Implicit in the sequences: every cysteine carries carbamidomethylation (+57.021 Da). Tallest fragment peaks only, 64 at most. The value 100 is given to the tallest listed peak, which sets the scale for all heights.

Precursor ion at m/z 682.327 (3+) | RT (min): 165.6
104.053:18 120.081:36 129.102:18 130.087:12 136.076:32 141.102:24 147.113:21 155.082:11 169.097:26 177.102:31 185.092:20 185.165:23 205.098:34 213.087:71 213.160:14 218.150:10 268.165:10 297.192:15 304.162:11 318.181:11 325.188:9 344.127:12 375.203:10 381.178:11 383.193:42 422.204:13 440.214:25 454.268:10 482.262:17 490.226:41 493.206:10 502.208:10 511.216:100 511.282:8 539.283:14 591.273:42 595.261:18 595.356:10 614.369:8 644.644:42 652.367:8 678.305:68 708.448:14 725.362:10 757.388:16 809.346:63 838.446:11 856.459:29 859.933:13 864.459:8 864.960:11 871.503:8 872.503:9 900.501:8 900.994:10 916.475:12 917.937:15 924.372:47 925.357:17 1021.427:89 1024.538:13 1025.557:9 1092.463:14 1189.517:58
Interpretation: GFIGPGIDVPAPDMSTGERE [0.99]
Mods: none
Chemical formula: C88H137N23O31S
Intensity explained: 70%
Cleavages seen: 13 of 19
Protein's organism: Homo sapiens
Neutral mass: 2043.959 Da
Peak assignments: 304.162 = y2, 490.226 = y4, 591.273 = y5, 678.305 = y6, 809.346 = y7, 924.372 = y8, 1021.427 = y9, 511.216 = y9^2+, 1092.463 = y10, 1189.517 = y11, 595.261 = y11^2+, 205.098 = b2, 318.181 = b3, 375.203 = b4, 757.388 = b8, 856.459 = b9, 1024.538 = b11, 502.208 = y9-H2O^2+, 838.446 = b9-H2O, 177.102 = a2, 141.102 = internal PA-CO, 155.082 = internal GP, 169.097 = internal PA, 185.092 = internal PD-CO, 213.087 = internal PD, 268.165 = internal IGP, 325.188 = internal IGPG, 344.127 = internal PDM, 381.178 = internal PAPD, 383.193 = internal PGID, 482.262 = internal PGIDV, 104.053 = imm. M, 120.081 = imm. F

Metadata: Sample from Homo sapiens. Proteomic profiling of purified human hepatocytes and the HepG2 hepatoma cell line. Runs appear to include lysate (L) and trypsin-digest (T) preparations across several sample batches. Recorded for this sample: method: Q Exactive, LC-MS/MS. The spectra were recorded with HCD fragmentation.